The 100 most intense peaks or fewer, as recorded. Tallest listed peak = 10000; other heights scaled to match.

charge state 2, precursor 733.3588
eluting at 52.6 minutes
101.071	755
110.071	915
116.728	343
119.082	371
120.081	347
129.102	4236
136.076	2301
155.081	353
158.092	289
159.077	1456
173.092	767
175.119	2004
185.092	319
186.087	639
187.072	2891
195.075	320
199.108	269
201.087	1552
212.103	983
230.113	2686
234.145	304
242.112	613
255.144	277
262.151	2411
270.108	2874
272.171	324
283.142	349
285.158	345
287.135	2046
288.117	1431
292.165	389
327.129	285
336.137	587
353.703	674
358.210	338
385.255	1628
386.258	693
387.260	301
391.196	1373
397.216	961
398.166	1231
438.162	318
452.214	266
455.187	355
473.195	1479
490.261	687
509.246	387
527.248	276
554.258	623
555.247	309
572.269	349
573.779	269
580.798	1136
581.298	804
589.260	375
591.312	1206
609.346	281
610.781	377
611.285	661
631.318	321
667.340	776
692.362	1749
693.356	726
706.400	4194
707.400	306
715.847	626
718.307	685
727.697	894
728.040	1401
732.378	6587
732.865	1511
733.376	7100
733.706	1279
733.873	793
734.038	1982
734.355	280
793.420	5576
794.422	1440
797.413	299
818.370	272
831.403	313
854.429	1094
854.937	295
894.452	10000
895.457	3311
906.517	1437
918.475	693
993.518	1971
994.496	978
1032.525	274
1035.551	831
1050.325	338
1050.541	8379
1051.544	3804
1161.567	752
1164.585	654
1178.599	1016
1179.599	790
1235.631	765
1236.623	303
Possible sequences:
#1 DATQGVTTTTVESR - 99%
Modifications: none
Formula: C58H100N18O26
Calculated monoisotopic mass: 1464.7056 Da
Precursor mass error: -1.8 ppm
Matched intensity: 50%
Observed mass: 1464.703 Da
Annotation:
175.119,y1
262.151,y2
391.196,y3
490.261,y4
591.312,y5
692.362,y6
894.452,y8
993.518,y9
1050.541,y10
1178.599,y11
187.072,b2
288.117,b3
473.195,b5
572.269,b6
158.092,y1-NH3
1032.525,y10-H2O
1161.567,y11-NH3
580.798,y11-H2O²⁺
631.318,y12-H2O²⁺
667.340,y13-NH3²⁺
270.108,b3-H2O
398.166,b4-H2O
455.187,b5-H2O
554.258,b6-H2O
555.247,b6-NH3
159.077,a2
155.081,internal AT-H2O
173.092,internal AT
186.087,internal QG
212.103,internal TQ-H2O
230.113,internal TQ
285.158,internal QGV
287.135,internal TQG
101.071,imm Q
581.298,y11-H2O²⁺+i
895.457,y8+i
1051.544,y10+i
1179.599,y11+i
Apparently also in the isolation window: EAYKDASAKAEELSPSHPIR, charge 3, m/z 733.71; its peaks: b2 201.087, y3 385.255, y5 609.346, y6 706.400, y8 906.517, y9 1035.551, y11 1235.631

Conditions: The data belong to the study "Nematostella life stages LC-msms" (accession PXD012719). Sample: Nematostella vectensis. Peptides were generated by digestion with trypsin. For these measurements the instrument was Q Exactive and fragmentation was done by HCD.